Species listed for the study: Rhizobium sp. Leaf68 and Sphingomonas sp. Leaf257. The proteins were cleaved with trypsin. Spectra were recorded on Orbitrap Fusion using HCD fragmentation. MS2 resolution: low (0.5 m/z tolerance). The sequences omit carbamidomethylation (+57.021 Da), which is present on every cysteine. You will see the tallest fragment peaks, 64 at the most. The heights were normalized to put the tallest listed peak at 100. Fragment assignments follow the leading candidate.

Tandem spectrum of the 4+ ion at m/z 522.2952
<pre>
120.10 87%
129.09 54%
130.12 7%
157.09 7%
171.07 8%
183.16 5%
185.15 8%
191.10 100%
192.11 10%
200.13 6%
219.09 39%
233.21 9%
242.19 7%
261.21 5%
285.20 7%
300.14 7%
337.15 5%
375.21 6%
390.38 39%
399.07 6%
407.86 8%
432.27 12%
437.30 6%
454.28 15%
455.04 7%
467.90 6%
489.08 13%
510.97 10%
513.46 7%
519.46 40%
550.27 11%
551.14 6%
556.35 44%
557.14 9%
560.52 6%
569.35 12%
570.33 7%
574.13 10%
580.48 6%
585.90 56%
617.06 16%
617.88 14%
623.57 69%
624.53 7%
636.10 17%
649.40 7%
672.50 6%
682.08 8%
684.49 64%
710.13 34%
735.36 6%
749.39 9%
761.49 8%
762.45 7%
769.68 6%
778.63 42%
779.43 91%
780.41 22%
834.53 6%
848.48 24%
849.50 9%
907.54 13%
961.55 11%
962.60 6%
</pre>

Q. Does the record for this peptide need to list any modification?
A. None.

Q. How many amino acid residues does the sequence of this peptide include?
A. 20 residues long.

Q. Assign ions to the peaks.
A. 261.21: y3, 375.21: y4, 432.27: y5, 569.35: y6, 285.20: y6++, 779.43: y8, 390.38: y8++, 907.54: y9, 454.28: y9++, 510.97: y10++, 560.52: y11++, 617.06: y12++, 710.13: y14++, 778.63: y15++, 519.46: y15+++, 585.90: y17+++, 623.57: y18+++, 219.09: b2, 129.09: y1-H2O, 761.49: y8-H2O, 961.55: b19-H2O++, 191.10: a2, 120.10: Imm-F, 780.41: y8 M+1

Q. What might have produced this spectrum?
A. AFLAQHGEIVIKPLHGNGGK
P(correct): 99%

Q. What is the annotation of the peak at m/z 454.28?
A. Ion: y9++. m/z: 454.28. Corresponds to the last 9 residues (KPLHGNGGK), charge 2+.